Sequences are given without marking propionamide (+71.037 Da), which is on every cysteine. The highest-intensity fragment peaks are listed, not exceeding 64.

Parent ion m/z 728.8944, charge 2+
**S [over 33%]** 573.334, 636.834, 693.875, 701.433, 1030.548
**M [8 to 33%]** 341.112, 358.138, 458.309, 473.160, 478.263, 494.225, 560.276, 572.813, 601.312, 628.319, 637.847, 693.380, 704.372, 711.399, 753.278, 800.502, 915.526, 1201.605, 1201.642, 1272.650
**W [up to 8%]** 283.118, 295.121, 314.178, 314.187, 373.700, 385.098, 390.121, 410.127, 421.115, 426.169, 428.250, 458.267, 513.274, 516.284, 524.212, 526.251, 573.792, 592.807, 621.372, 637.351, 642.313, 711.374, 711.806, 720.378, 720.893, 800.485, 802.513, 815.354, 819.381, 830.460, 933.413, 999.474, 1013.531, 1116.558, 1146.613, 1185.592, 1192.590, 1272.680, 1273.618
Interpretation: AIAGNDDVKDAIVR
Estimated probability: 0.99
Molecular formula: C61H105N19O22
Error: +4.2 ppm
Intensity explained: 58%
Bonds covered: 10 of 13
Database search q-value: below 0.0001
Taxon: Homo sapiens
Observed mass: 1455.774 Da
Order not fixed by the main ion series: A11-R14
Assignments:
358.138 internal AGND
428.250 internal KDAI
458.267 y8 2+
458.309 y4
572.813 y10 2+
573.334 y5
592.807 y11-NH3 2+
601.312 y11 2+
628.319 y12-NH3 2+
636.834 y12 2+
693.380 y13 2+
701.433 y6
720.378 precursor-NH3 2+
800.502 y7
915.526 y8
999.474 b10
1013.531 y9-NH3
1030.548 y9
1201.605 y11
1272.650 y12

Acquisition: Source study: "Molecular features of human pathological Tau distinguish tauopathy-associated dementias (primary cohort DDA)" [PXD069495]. Sample organism: Homo sapiens. Digestion: trypsin. Instrument | timsTOF Pro.